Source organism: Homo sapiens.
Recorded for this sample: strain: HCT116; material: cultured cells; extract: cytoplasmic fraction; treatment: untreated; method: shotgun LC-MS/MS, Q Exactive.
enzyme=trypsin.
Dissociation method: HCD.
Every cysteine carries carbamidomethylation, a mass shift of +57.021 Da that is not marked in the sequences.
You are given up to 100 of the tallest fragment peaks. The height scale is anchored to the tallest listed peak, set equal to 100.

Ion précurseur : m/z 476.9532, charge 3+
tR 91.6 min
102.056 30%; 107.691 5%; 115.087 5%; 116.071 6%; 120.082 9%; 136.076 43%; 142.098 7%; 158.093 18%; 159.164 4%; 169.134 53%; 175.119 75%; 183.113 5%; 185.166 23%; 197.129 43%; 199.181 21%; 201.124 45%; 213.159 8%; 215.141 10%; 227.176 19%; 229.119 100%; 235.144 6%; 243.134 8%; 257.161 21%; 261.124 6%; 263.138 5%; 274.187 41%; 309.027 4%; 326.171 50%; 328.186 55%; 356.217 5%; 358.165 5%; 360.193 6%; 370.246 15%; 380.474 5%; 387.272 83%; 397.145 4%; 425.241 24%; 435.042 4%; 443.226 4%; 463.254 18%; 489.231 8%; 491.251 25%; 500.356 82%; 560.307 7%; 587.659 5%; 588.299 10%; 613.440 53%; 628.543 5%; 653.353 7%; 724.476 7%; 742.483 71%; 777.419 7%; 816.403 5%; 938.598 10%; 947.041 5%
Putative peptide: VEVYPVELLLVR (confidence 0.99)
Modifications: none; Cleavages seen: 10 of 11; Protein match: Ubiquitin carboxyl-terminal hydrolase 11 (USP11, P51784); Residues: 192-203; Precursor neutral mass: 1427.838 Da; Order not shown by the fragments: V1-E2
Explained peaks:
- immonium E, 102.056
- immonium Y, 136.076
- y(1)-NH3, 158.093
- internal PV-CO, 169.134
- y(1), 175.119
- internal LV-CO, 185.166
- internal PV, 197.129
- internal LL-CO, 199.181
- a(2), 201.124
- internal LV, 213.159
- internal EL-CO, 215.141
- internal LL, 227.176
- b(2), 229.119
- internal VY-CO, 235.144
- internal EL, 243.134
- y(2)-NH3, 257.161
- internal YP, 261.124
- internal VY, 263.138
- y(2), 274.187
- internal PVE, 326.171
- b(3), 328.186
- internal ELL, 356.217
- internal VYP, 360.193
- y(3)-NH3, 370.246
- y(3), 387.272
- a(4), 463.254
- b(4), 491.251
- y(4), 500.356
- a(5), 560.307
- b(5), 588.299
- y(5), 613.440
- y(6)-H2O, 724.476
- y(6), 742.483
- y(8), 938.598